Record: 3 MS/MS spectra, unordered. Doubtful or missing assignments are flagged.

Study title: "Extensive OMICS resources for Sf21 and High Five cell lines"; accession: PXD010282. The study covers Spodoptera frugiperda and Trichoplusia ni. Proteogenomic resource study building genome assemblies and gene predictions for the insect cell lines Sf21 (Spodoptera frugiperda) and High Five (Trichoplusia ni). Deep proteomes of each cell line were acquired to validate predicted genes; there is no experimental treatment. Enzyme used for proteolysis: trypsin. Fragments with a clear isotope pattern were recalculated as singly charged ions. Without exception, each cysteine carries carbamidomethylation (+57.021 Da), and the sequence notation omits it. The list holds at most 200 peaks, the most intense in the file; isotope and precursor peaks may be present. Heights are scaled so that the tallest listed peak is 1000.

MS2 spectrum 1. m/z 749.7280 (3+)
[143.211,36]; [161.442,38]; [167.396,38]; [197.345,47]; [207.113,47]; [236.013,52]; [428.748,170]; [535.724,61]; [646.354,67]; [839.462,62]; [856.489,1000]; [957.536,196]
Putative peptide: YAVNDLMEIGALTPLEQLTR, probability 0.60
Fragment ions: y7 856.489; y8 957.536; y7^2+ 428.748; y5 646.354; y7-NH3 839.462; a2 207.113

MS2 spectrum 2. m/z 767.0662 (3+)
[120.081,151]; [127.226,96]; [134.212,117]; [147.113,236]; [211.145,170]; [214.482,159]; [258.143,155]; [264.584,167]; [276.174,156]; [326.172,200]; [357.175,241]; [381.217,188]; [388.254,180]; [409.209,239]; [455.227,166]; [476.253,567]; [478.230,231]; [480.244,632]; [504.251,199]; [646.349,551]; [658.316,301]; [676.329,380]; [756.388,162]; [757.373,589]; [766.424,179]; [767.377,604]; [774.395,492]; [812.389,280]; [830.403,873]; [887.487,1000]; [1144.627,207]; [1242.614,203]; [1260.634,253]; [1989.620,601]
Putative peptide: QPTVSYPGPLDSGLLQEELQK, probability 0.90
Calculated mass: 2298.1743 Da; Matched intensity: 63%; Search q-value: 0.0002
Fragment ions: y7 887.487; b8 830.403; internal PGPLD 480.244; y6-NH3 757.373; y5 646.349; y6 774.395; b6 676.329; b6-H2O 658.316; b8-H2O 812.389; b4-NH3 409.209; y1 147.113; y10 1144.627; b12 1242.614; internal PLD 326.172; y3 388.254; internal PL 211.145; y6-H2O 756.388; y2-NH3 258.143

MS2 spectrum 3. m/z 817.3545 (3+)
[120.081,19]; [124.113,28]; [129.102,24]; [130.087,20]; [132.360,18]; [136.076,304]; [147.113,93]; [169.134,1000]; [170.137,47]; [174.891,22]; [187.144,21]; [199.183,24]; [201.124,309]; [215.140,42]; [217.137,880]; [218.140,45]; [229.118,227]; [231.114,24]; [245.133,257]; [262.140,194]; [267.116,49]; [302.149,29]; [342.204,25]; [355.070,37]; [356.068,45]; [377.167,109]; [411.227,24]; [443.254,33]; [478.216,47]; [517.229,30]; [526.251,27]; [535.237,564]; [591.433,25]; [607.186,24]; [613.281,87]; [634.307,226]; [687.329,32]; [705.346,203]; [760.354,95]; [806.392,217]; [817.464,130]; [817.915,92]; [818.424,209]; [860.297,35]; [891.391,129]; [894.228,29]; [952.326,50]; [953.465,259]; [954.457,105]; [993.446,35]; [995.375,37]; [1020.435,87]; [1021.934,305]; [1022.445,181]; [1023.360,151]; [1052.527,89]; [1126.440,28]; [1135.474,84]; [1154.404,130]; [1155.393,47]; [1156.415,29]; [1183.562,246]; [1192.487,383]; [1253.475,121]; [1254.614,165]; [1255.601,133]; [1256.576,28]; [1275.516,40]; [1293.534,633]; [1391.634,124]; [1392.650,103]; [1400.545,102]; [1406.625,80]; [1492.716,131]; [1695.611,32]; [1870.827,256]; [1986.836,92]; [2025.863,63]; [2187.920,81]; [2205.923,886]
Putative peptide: LMYGDSCMTHAMVFTAVGTDDK, probability 0.99
Calculated mass: 2449.0422 Da; Matched intensity: 50%; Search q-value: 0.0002
Fragment ions: y20 2205.923; a2 217.137; y5 535.237; y19^2+ 1021.934; imm(Y) 136.076; y9 953.465; b2 245.133; y17 1870.827; y11 1183.562; y6 634.307; y8 806.392; y7 705.346; y2 262.140; y12 1254.614; y14 1492.716; y3 377.167; y1 147.113; y10 1052.527; y20-H2O 2187.920; y19-NH3 2025.863; y4 478.216; a2 isotope 218.140; y7-H2O 687.329; y5-H2O 517.229; y1-H2O 129.102; y1-NH3 130.087; imm(F) 120.081